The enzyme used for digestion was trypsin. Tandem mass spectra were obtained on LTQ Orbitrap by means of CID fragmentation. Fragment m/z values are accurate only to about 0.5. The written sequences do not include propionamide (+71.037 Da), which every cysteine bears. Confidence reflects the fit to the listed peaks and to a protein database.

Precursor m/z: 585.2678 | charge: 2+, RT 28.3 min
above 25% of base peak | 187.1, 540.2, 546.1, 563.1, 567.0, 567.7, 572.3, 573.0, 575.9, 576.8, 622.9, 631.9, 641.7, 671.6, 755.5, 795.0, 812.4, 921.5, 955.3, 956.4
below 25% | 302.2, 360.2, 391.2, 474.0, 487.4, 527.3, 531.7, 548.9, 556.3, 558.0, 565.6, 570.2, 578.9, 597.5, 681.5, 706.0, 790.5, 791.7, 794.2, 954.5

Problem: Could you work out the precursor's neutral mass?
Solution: Computed: 1168.521 Da. Method: (m/z − 1.00728) × 2.

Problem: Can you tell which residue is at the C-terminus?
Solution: Residue: lysine (K).

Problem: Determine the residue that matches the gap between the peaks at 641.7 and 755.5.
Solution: The gap amounts to 113.8; the matching residue is asparagine (N) at residue mass 114.0.

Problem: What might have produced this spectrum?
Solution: DVSINYSDEK - firm, 98%

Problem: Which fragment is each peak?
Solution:
- a2+, 187.1
- b3+, 302.2
- y3+, 391.2
- y5+, 641.7
- y6+, 755.5
- y8+, 955.3
- y8+ isotope, 956.4